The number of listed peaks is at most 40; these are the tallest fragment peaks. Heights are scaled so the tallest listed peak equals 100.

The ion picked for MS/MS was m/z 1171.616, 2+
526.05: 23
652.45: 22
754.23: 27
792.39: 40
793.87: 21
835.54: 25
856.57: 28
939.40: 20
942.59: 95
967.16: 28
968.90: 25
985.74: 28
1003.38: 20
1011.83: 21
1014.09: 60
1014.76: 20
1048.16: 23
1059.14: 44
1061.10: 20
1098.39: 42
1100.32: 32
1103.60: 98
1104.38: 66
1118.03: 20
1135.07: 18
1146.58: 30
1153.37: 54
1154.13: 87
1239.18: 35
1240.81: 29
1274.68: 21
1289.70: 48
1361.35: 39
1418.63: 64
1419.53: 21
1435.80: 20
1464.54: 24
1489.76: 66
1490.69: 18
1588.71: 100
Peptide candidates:
* LLDELGIVAEDAPVDQFTALGR, 90%
Molecular formula: C104H168N26O35; Calculated mass: 2341.2165 Da; Matched intensity: 35%; Bonds covered: 7 of 21; Neutral mass: 2341.217 Da; Stretches of unproven order: L1-I7, D11-A12, P13-V14, Q16-R22
Peak assignments:
526.05: 23 n/a
652.45: 22 n/a
754.23: 27 b7
792.39: 40 y7
793.87: 21 n/a
835.54: 25 b8-H2O
856.57: 28 n/a
939.40: 20 n/a
942.59: 95 n/a
967.16: 28 n/a
968.90: 25 n/a
985.74: 28 n/a
1003.38: 20 n/a
1011.83: 21 n/a
1014.09: 60 n/a
1014.76: 20 n/a
1048.16: 23 n/a
1059.14: 44 n/a
1061.10: 20 n/a
1098.39: 42 n/a
1100.32: 32 n/a
1103.60: 98 y10
1104.38: 66 n/a
1118.03: 20 n/a
1135.07: 18 n/a
1146.58: 30 n/a
1153.37: 54 n/a
1154.13: 87 n/a
1239.18: 35 n/a
1240.81: 29 n/a
1274.68: 21 n/a
1289.70: 48 y12
1361.35: 39 n/a
1418.63: 64 y13
1419.53: 21 y13 M+1
1435.80: 20 b14
1464.54: 24 n/a
1489.76: 66 y14
1490.69: 18 y14 M+1
1588.71: 100 y15

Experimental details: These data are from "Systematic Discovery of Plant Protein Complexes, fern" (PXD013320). The analysed material came from Ceratopteris richardii. The sample: run type: fraction series; material: frond extract; extract: native extract, size exclusion chromatography. The sample was digested using trypsin. Instrument used: Orbitrap Fusion. Fragment masses are of low resolution, good to about 0.5 m/z.